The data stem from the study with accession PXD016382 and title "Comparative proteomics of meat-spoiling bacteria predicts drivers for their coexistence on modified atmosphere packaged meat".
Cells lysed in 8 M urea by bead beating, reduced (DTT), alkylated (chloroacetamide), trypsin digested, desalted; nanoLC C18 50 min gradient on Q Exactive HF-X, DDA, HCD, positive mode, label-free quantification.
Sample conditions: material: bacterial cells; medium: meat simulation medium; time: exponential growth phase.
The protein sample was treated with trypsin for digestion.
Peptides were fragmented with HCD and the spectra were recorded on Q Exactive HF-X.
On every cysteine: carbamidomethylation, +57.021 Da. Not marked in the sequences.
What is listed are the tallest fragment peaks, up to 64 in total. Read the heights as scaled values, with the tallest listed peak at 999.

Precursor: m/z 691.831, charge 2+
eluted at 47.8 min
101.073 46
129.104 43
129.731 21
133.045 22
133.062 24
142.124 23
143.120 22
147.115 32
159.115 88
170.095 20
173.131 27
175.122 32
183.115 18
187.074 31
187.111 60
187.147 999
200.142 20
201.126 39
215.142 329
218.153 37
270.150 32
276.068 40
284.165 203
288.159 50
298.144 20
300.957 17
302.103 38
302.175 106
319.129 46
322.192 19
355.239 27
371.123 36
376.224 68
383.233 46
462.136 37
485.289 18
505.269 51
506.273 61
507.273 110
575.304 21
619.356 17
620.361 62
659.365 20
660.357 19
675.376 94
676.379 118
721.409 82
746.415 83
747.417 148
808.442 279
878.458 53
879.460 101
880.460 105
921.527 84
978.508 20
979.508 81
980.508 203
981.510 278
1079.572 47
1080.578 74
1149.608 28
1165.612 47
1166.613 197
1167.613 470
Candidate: ADDCLSTINAFR, probability 90%
Molecular formula: C57H91N17O21S | Share of listed intensity explained: 14% | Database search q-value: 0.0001 | Source protein: 3-phosphoshikimate 1-carboxyvinyltransferase (aroA, A0AAW8R6I9) | Organism: Carnobacterium divergens | Measured neutral mass: 1381.647 Da | Stretches of unproven order: A1-D2, N9-A10
Fragment matches: 175.122 -> y1, 322.192 -> y2, 507.273 -> y4, 620.361 -> y5, 721.409 -> y6, 808.442 -> y7, 921.527 -> y8, 187.074 -> b2, 302.103 -> b3, 462.136 -> b4, 133.045 -> C(cam) immonium